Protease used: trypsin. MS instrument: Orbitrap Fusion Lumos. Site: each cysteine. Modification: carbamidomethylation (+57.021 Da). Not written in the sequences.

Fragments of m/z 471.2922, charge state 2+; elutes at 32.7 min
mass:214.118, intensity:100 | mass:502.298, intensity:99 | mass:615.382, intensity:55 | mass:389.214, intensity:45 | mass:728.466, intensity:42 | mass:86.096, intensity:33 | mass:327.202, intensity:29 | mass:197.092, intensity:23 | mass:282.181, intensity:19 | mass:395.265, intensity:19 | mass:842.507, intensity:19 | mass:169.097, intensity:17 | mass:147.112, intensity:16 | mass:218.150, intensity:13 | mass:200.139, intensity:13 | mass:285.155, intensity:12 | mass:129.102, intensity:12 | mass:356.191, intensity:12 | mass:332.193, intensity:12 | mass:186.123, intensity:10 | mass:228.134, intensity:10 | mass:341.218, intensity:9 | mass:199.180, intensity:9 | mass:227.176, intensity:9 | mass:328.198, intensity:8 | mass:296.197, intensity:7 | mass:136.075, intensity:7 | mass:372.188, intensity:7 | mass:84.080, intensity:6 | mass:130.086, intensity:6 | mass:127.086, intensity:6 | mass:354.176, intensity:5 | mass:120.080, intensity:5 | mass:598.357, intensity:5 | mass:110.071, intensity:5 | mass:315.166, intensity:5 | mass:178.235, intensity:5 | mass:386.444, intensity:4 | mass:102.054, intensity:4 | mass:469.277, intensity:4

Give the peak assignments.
[(147.112, "y1"), (218.150, "y2"), (332.193, "y3"), (389.214, "y4"), (502.298, "y5"), (615.382, "y6"), (728.466, "y7"), (842.507, "y8"), (214.118, "b2"), (327.202, "b3"), (129.102, "y1-H2O"), (130.086, "y1-NH3"), (200.139, "y2-H2O"), (315.166, "y3-NH3"), (372.188, "y4-NH3"), (598.357, "y6-NH3"), (197.092, "b2-NH3"), (186.123, "a2"), (199.180, "LI-CO internal"), (227.176, "LI internal"), (228.134, "NL internal"), (285.155, "LGN internal"), (341.218, "NLI internal"), (356.191, "LGNA internal"), (84.080, "imm(K-NH3)"), (86.096, "imm(L/I)")]

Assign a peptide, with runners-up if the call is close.
VNLILGNAK
Est. probability: 0.99
Competing matches: none close

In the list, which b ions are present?
b2 and b3.

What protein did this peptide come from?
MCE family protein (CTM58_01165, A0A2G9IFW0), residues 111 to 119 (other genes whose proteins hold it: 8).

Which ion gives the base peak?
m/z 214.118 is assigned as b2, that is, the first 2 residues (VN), charge 1+.

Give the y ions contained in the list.
y1, y2, y3, y4, y5, y6, y7 and y8.